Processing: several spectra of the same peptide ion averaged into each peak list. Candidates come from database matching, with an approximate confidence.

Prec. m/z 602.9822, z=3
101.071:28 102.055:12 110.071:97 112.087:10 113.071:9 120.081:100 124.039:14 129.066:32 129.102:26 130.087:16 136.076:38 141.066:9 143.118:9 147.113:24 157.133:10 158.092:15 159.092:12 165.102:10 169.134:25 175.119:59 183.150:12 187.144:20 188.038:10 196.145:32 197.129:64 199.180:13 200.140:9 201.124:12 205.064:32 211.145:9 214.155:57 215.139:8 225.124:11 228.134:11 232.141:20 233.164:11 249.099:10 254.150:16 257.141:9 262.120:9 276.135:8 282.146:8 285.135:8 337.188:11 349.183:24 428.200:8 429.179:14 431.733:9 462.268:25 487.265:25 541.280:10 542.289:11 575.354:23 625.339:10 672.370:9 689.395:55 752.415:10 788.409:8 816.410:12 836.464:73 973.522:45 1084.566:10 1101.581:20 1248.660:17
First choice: QIGM[Oxidation]IFQHFNLLSSR
Match probability: 99%
Close rivals: none
Modifications: oxidation on M4; Intensity explained: 62%; Cleavages seen: 9 of 14; Protein: Methionine import ATP-binding protein MetN (metN, P30750); Position in protein: 83-97; Organism: Escherichia coli; Order not shown by the fragments: Q1-I5
Fragment annotation:
175.119 y1+
349.183 y3+
462.268 y4+
575.354 y5+
689.395 y6+
836.464 y7+
973.522 y8+
487.265 y8++
1101.581 y9+
1248.660 y10+
158.092 y1-NH3+
672.370 y6-NH3+
542.289 y9-H2O++
225.124 b2-NH3+
282.146 b3-NH3+
428.200 b4-H2O+
429.179 b4-NH3+
541.280 b5-H2O+
816.410 b7-H2O+
101.071 a1+
214.155 a2+
200.140 internal NL-CO
201.124 internal LS
205.064 internal GM[Oxidation]
228.134 internal NL
257.141 internal HF-CO
262.120 internal FN
276.135 internal FQ
285.135 internal HF
110.071 imm. H
112.087 imm. R-NH3
120.081 imm. F

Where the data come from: Organism of origin: Escherichia coli. The data were collected using HCD fragmentation.